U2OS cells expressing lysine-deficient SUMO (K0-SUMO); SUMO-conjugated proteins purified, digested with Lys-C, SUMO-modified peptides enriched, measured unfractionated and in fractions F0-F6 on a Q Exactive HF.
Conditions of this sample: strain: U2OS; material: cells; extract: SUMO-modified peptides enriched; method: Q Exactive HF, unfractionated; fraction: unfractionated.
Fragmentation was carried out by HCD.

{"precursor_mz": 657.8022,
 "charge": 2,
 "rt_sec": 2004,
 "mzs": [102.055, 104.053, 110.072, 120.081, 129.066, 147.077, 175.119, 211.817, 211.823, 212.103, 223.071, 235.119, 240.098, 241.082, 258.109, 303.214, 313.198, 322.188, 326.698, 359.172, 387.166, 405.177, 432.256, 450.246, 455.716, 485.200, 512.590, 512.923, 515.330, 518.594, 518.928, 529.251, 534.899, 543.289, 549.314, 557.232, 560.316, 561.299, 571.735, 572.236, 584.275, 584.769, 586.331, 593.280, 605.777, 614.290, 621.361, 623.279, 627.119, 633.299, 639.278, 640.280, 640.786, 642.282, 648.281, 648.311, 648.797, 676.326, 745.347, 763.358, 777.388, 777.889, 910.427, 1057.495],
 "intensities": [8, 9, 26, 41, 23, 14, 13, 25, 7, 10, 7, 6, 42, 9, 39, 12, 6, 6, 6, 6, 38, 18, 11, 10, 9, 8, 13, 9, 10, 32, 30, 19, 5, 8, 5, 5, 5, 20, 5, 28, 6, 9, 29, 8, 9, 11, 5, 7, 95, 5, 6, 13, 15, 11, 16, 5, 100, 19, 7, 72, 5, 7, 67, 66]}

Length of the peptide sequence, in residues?
Its length is 10 residues.

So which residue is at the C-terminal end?
Lysine, written K.

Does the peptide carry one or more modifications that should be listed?
No, nothing to report.

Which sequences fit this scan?
EQFFSDEERK 0.99

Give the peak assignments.
a1+ = 102.055; immonium F = 120.081; b2-H2O+ = 240.098; b2-NH3+ = 241.082; b2+ = 258.109; y2+ = 303.214; b3-H2O+ = 387.166; b3+ = 405.177; y3+ = 432.256; y7++ = 455.716; y8++ = 529.251; y4-H2O+ = 543.289; y4+ = 561.299; y9-H2O++ = 584.275; y9-NH3++ = 584.769; y9++ = 593.280; b5+ = 639.278; precursor-H2O++ = 648.797; y5+ = 676.326; y6-H2O+ = 745.347; y6+ = 763.358; y7+ = 910.427; y8+ = 1057.495

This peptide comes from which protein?
Mis18-binding protein 1 (MIS18BP1, Q6P0N0), residues 630 to 639.